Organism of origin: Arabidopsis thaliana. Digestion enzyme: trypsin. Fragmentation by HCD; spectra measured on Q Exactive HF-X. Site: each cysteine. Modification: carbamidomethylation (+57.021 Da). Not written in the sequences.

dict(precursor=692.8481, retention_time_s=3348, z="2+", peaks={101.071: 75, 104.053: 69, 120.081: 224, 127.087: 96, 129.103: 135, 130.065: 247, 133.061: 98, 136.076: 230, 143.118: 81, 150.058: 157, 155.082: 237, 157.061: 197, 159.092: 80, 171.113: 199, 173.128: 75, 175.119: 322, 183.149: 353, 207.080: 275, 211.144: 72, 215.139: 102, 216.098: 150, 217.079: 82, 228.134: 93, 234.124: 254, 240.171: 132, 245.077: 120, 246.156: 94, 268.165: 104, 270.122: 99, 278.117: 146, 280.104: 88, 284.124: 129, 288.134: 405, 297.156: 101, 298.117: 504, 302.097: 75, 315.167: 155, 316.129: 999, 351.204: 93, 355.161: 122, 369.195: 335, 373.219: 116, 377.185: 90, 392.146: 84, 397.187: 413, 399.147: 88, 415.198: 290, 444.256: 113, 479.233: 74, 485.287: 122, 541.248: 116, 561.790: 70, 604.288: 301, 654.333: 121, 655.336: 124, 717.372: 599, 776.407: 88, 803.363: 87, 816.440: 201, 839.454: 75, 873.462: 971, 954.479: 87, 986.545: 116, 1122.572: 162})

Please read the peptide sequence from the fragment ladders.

From precursor m/z 692.8481 and charge 2+, the neutral mass comes to 1383.682 Da.

The y-ion series, read from the C-terminus, with a start of 19.018 (water plus a proton):
y1 175.119: +156.101 = R
y3 373.219: +198.100 = tentatively P + T, order unknown
y4 444.256: +71.037 = A
y5 604.288: +160.032 = C(+57.02)
y6 717.372: +113.084 = L/I
y7 816.440: +99.068 = V
y8 873.462: +57.022 = G
y9 986.545: +113.083 = L/I
Final y -> MH+: 398.14 = an unresolved gap

b ions in order from the N-terminus, measured from a proton (1.007):
b2 245.077: +244.070 = tentatively D + E, or M(+15.99) + P, order unknown
b3 302.097: +57.020 = G
b4 399.147: +97.050 = P

These steps get as far as (244.070 Da)GPLGVLCA(198.100 Da)R, leaving the gaps open. Read L as L or I.

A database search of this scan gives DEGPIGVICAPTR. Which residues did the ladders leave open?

DE accounts for the 244.070 gap (calc. 244.070).
PT accounts for the 198.100 gap (calc. 198.100).
The whole peptide comes to 1383.682 Da, against 1383.682 measured.

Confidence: 0.99
Fragment annotation:
mz,ion
175.119,y1 +R
373.219,y3 +PT
444.256,y4 +A
604.288,y5 +C
717.372,y6 +I
816.440,y7 +V
873.462,y8 +G
986.545,y9 +I
245.077,b2 +DE
302.097,b3 +G
399.147,b4 +P
217.079,a2
268.165,internal GPI
284.124,internal EGP